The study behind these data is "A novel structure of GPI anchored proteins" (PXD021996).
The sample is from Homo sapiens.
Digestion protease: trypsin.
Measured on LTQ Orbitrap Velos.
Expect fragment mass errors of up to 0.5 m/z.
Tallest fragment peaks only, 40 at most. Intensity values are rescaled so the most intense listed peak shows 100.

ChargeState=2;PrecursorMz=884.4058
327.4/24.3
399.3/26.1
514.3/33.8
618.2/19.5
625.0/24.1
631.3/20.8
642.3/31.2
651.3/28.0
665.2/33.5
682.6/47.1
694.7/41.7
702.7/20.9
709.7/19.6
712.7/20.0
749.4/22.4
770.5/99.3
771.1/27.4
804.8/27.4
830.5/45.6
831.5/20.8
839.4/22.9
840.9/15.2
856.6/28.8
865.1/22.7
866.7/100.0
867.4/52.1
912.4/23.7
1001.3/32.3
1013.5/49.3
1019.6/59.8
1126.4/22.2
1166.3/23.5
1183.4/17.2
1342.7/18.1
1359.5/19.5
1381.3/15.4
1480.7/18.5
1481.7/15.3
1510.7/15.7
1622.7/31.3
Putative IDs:
1. LRENELTYYC(cam)C(triox)KK [probable]
Modified residues: carbamidomethylation on C10 and trioxidation on C11; Calculated mass: 1766.7968 Da; Error: +0.2 ppm; Bond coverage: 6 of 12; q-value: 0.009; Observed mass: 1766.797 Da; Order taken from the database: L1-E3, N4-E5, Y9-C10, C11-K13
Peak labels:
  1019.6 b8
  1013.5 y7
  642.3 b5
  856.6 b7
  399.3 b3
  912.4 y6
  839.4 b7-NH3
  749.4 y5
  1126.4 y8
  1480.7 y11-H2O
  1342.7 b10